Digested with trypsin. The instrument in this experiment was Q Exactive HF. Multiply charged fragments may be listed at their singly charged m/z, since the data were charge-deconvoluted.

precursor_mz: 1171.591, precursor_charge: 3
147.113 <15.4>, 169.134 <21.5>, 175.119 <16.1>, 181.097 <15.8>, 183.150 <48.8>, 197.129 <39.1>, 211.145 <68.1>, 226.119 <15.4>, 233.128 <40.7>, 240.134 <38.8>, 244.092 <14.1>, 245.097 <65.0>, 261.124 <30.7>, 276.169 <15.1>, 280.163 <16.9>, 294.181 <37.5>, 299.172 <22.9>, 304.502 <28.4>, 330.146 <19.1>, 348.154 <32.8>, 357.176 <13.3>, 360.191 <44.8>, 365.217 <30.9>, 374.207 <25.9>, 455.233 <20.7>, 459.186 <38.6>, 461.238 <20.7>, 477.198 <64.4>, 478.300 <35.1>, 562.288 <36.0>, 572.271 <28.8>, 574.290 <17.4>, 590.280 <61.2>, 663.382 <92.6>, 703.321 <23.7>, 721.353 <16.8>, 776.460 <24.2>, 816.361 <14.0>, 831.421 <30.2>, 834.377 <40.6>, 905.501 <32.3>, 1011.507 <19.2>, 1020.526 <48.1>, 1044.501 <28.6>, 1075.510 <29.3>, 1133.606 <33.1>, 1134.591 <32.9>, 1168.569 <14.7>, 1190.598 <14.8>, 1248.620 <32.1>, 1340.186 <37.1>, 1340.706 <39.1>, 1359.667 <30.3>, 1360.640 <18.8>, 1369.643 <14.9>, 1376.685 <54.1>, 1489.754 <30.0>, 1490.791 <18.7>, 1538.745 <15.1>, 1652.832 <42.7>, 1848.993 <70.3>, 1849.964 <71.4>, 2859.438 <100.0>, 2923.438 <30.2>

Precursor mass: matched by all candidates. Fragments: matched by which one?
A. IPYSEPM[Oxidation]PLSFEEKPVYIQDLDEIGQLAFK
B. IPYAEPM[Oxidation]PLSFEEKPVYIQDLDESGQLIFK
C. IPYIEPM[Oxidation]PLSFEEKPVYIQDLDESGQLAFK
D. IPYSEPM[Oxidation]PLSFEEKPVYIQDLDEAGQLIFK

Option A.

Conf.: 0.99
Labelled peaks: 663.382 is y6, 1848.993 is y16, 211.145 is b2, 245.097 is internal PM[Oxidation], 477.198 is internal PYSE, 590.280 is b5, 1376.685 is y12, 183.150 is a2, 1020.526 is y9, 360.191 is internal PVY, 1652.832 is y14, 233.128 is internal PY-28, 834.377 is b7, 197.129 is internal PV, 294.181 is y2, 1340.186 is y23(2+), 562.288 is a5, 478.300 is y4, 1133.606 is y10, 348.154 is internal PYS, 905.501 is y8, 365.217 is y3, 261.124 is internal PY, 1359.667 is y12-17, 2923.438 is y25, 572.271 is b5-18, 1044.501 is b9, 374.207 is b3, 776.460 is y7, 299.172 is internal IGQ, 169.134 is internal PV-28, 455.233 is internal PM[Oxidation]PL, 461.238 is b4, 330.146 is internal PYS-18, 1360.640 is b23-17(2+), 147.113 is y1, 276.169 is y2-18, 1190.598 is b20(2+), 244.092 is internal QD, 816.361 is b7-18, 357.176 is internal IQD